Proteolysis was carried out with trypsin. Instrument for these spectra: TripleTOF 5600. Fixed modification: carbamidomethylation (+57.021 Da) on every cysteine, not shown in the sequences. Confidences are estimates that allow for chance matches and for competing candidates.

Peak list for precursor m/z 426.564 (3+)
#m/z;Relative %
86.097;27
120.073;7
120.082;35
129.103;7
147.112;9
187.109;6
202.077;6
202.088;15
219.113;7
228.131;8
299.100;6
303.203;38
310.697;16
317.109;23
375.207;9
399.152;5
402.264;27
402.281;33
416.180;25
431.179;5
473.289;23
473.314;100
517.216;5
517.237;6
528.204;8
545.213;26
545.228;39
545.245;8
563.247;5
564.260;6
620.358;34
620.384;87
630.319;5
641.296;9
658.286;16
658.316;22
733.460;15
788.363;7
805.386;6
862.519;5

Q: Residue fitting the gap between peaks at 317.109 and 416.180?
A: The observed gap, 99.071, agrees with the residue mass of valine (V), 99.068.

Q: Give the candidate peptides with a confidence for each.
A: NSDVEIFAVGVK
Estimated confidence: almost certain, 99%
Competing matches: none

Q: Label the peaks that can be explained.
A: y1 = 147.112 | y3 = 303.203 | y4 = 402.264 | y5 = 473.314 | y6 = 620.384 | y6(2+) = 310.697 | y7 = 733.460 | y8 = 862.519 | b2 = 202.077 | b3 = 317.109 | b4 = 416.180 | b5 = 545.228 | b6 = 658.316 | b7 = 805.386 | y1-H2O = 129.103 | b3-H2O = 299.100 | b4-NH3 = 399.152 | b5-NH3 = 528.204 | b6-NH3 = 641.296 | b7-NH3 = 788.363 | a5 = 517.237 | a6 = 630.319 | int FA = 219.113 | int FAVG = 375.207 | int SDVE = 431.179 | immonium L/I = 86.097 | immonium F = 120.082